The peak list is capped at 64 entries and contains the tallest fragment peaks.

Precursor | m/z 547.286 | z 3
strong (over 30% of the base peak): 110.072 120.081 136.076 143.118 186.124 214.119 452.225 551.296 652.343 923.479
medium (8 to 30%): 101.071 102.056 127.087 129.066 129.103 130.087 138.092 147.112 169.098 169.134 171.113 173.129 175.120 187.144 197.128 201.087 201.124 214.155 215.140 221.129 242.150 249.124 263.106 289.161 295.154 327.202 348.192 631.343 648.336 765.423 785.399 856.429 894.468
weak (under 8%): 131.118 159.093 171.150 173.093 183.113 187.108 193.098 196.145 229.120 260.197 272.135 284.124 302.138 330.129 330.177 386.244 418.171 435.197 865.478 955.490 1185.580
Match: NVLQAGYELTVYNR - very high, 99%
Modifications: none
Formula: C73H114N20O23
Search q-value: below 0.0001
Source protein: Uncharacterized oxidoreductase YfjR (yfjR, O34969)
Neutral mass: 1638.836 Da
Residues whose order the peaks leave open: N1-V2, A5-Y7
Ions assigned: 175.120 y(1), 289.161 y(2), 452.225 y(3), 551.296 y(4), 652.343 y(5), 765.423 y(6), 894.468 y(7), 1185.580 y(10), 214.119 b(2), 327.202 b(3), 272.135 y(2)-NH3, 435.197 y(3)-NH3, 186.124 a(2), 101.071 immonium Q, 102.056 immonium E, 136.076 immonium Y

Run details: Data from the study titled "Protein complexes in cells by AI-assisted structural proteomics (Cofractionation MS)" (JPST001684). Source species: Bacillus subtilis subsp. subtilis str. 168. Sample conditions: strain: 168. Proteins were proteolysed with trypsin. Instrument: Q Exactive.